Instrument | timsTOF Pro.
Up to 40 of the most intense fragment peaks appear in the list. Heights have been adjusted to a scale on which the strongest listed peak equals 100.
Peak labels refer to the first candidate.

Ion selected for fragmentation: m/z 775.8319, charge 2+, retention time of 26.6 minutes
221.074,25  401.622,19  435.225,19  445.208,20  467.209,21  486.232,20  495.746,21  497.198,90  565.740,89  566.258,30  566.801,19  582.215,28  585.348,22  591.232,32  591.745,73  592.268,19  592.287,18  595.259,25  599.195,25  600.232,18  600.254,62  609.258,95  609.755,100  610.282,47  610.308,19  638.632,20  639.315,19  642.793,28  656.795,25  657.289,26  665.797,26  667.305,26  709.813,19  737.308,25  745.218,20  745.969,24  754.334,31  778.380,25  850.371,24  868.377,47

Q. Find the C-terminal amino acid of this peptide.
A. That is aspartate (D).

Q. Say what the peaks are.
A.
y2 221.074
b4 497.198
b10²⁺ 565.740
b5-H2O 592.268
b11-H2O²⁺ 600.254
b11²⁺ 609.258
b11²⁺ M+1 609.755
b5 610.282
b12-H2O²⁺ 656.795
b12-NH3²⁺ 657.289
b12²⁺ 665.797
b6 667.305
b7 754.334
b8-H2O 850.371
b8 868.377

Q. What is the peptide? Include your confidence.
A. ETHELGSNFDSLSD
Estimated confidence: confident
Competing matches: none close

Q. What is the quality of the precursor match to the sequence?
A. That is an error of -2.6 ppm, since the calculated m/z is 775.8339.